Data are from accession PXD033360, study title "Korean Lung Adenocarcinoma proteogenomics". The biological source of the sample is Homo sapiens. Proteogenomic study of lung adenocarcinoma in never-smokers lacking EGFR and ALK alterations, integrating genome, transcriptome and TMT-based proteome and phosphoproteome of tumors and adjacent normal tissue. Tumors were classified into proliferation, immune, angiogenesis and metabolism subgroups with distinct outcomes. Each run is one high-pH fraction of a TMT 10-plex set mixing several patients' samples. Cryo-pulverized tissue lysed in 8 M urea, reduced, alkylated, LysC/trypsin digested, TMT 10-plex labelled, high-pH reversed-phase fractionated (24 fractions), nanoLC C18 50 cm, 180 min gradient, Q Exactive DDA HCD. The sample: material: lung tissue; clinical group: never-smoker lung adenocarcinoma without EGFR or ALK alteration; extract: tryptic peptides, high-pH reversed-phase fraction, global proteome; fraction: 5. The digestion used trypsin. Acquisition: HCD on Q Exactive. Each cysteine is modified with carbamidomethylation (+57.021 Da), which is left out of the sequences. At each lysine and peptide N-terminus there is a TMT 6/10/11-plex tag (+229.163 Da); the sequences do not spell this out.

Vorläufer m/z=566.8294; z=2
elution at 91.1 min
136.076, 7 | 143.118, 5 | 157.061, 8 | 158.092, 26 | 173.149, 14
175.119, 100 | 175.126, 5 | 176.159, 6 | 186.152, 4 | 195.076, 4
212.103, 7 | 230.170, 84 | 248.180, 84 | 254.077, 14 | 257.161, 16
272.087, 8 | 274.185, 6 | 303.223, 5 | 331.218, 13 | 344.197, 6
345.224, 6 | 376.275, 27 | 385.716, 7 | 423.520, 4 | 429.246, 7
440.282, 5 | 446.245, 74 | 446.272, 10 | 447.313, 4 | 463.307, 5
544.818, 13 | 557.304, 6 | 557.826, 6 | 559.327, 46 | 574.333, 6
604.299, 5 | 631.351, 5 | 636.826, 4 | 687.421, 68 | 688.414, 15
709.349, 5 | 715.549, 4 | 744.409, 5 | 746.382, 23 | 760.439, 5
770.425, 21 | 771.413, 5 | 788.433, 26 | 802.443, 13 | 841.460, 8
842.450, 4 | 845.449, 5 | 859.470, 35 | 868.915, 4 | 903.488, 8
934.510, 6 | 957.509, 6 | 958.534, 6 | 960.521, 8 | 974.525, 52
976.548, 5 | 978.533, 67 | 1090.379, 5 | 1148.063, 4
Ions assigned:
175.12 y1
274.19 y2
345.22 y3
446.27 y4
574.33 y5
687.42 y6
802.44 y7
331.22 b1
446.25 b2
559.33 b3
788.43 b5
859.47 b6
958.53 b7
158.09 y1-NH3
257.16 y2-NH3
429.25 y4-NH3
557.30 y5-NH3
770.43 b5-H2O
771.41 b5-NH3
841.46 b6-H2O
842.45 b6-NH3
303.22 a1
760.44 a5
557.83 p-H2O(2+)
230.17 intact tag
Candidate: TDIQTAVR
Conf.: 99%
Modifications: only the fixed ones
Molecular formula: C45[13C]4H86N13[15N]O16
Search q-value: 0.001
Protein match: Prosaposin (PSAP, P07602)
Precursor neutral mass: 1131.644 Da
Termini: one end was not made by the enzyme
Order not fixed by the main ion series: none